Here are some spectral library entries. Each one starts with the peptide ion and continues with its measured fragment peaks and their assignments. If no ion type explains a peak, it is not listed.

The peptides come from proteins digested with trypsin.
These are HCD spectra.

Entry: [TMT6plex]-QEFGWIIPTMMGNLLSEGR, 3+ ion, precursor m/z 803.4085
120.080 15 imm F
159.090 37 imm W
171.112 17 internal PT-CO
175.118 8 y1
181.096 17 y3^2
199.107 14 internal PT
230.169 42 tag ion
232.139 18 y2
312.137 7 internal PTM-H2O
330.146 9 internal PTM
358.227 12 b1
448.212 11 y4
487.267 20 b2
561.295 11 y5
634.333 19 b3
691.355 82 b4
788.422 7 y7
845.440 35 y8
849.439 56 a5
877.433 100 b5
962.524 13 a6
976.481 31 y9
990.517 58 b6
1103.597 17 b7
1107.515 20 y10
1208.566 15 y11
1287.612 12 y12-H2O
1288.598 6 y12-NH3
1305.618 89 y12
Probability correct: 99%